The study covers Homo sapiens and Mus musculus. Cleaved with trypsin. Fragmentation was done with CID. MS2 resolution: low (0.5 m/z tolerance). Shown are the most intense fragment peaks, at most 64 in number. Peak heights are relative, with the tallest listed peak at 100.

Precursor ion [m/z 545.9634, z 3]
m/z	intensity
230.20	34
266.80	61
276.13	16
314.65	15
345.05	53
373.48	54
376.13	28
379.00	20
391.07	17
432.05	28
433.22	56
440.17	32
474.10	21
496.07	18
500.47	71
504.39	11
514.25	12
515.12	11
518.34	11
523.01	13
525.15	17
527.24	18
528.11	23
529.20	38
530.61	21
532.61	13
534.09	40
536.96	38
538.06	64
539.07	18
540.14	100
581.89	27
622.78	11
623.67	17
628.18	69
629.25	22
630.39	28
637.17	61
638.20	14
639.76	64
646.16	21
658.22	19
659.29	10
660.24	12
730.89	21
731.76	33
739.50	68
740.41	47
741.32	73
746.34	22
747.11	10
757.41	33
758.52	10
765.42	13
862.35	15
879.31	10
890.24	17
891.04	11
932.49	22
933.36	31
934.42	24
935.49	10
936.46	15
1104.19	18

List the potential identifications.
* [TMT6plex]-DEWTEVDRK[TMT6plex] (95%)

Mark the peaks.
376.13 → y(1)
532.61 → y(2)
266.80 → y(2)^2
746.34 → y(4)
581.89 → y(7)^2
345.05 → b(1)
474.10 → b(2)
660.24 → b(3)
890.24 → b(5)
630.39 → y(3)-NH3
540.14 → p-H2O^3
891.04 → b(5) 13C

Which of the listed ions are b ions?
b1, b2, b3 and b5.